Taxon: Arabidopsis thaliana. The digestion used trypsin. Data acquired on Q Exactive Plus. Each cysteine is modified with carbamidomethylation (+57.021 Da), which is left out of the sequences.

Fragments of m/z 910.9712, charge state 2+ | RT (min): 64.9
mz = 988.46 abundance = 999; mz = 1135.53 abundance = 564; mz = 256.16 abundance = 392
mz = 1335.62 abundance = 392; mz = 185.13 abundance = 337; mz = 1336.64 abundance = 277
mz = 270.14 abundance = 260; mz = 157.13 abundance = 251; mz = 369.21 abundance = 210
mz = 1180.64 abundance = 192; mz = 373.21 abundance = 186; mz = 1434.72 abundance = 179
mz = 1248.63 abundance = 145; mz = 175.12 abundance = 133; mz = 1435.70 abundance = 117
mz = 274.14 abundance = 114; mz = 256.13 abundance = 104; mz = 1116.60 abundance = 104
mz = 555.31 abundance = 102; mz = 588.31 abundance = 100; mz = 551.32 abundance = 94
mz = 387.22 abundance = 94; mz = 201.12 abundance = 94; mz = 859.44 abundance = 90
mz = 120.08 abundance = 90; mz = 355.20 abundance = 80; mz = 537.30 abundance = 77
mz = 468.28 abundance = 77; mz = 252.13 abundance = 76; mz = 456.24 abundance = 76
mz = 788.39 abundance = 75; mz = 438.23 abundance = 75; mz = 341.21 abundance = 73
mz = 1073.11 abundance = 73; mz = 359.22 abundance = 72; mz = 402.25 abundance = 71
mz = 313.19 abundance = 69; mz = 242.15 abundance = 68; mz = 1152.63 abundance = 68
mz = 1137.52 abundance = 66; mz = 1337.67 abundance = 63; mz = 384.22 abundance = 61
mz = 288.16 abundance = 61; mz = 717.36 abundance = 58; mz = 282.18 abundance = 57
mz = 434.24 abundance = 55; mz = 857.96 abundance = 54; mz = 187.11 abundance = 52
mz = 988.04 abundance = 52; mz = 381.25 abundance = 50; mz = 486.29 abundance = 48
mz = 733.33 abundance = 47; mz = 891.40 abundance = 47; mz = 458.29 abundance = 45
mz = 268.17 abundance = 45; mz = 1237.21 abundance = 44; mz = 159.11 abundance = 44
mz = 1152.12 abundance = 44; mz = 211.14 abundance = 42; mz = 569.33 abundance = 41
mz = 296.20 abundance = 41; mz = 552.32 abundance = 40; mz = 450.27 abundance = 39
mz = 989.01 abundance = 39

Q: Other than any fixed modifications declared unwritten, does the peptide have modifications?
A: Modifications to report: none.

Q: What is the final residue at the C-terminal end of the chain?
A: Arginine, written R.

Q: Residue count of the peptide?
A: Residues: 16.

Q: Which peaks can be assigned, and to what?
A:
immonium F: 120.08
internal SV-CO: 159.11
y1: 175.12
internal SV: 187.11
b2: 201.12
internal PSA: 256.13
b3-H2O: 270.14
internal SSV: 274.14
b3: 288.16
a4: 359.22
b4-H2O: 369.21
internal SSVV: 373.21
b4: 387.22
a5: 458.29
b5-H2O: 468.28
b5: 486.29
b6-H2O: 555.31
y5: 733.33
y7: 891.40
y8: 988.46
y9: 1135.53
y10: 1248.63
y11: 1335.62
y12: 1434.72

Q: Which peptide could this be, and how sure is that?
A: ISSVVSLFPSAGWWER (99%)
Apparently also in the isolation window: ALALGASGIFIGRPVVFSLAAEGEAGVR (3+), giving b2 185.13, b3 256.16, y4 402.25, y6 588.31, y8 788.39